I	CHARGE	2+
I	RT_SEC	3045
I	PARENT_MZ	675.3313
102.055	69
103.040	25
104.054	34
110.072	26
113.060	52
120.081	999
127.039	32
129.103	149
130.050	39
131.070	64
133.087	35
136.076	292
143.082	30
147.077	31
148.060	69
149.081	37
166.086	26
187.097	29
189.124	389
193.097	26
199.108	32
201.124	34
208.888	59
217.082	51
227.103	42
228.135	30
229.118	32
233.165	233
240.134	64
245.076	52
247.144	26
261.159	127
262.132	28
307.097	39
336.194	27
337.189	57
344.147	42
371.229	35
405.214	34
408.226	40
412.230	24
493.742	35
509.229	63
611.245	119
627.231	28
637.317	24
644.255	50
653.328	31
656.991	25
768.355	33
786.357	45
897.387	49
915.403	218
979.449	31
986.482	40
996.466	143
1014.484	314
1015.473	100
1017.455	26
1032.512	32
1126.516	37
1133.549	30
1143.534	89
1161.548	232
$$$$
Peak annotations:
- y2 +IG, 189.12
- y3 +F, 336.19
- y9, 979.45
- b3 +EKI, 371.23
- b7, 786.36
- b8 +E, 915.40
- b9 +V, 1014.48
- b10 +F, 1161.55
- b2-H2O, 240.13
- b6-H2O, 653.33
- b7-H2O, 768.36
- b8-H2O, 897.39
- b9-H2O, 996.47
- b10-H2O, 1143.53
- a1, 102.06
- a9, 986.48
- a10, 1133.55
- int. EV-CO, 201.12
- int. ED-CO, 217.08
- int. IN, 228.14
- int. EV, 229.12
- int. FI-CO, 233.17
- int. ED, 245.08
- int. VF, 247.14
- int. FI, 261.16
- int. DEV, 344.15
- immonium F, 120.08
Likeliest peptide: EKINGEDEVFIG, probability 80%; alternatively anything else, probability 20%

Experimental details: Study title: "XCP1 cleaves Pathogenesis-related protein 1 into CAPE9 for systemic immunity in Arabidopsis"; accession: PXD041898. Origin (species): Arabidopsis thaliana. Untargeted peptidome profiling of salicylic acid-treated Arabidopsis thaliana wild-type leaves to identify endogenous peptides, including the PR1-derived cytokine CAPE9. Sample details: material: Leaf; genotype: wild type; treatment: salicylic acid. Proteins were proteolysed with trypsin. The experiment used Q Exactive HF as its mass spectrometer.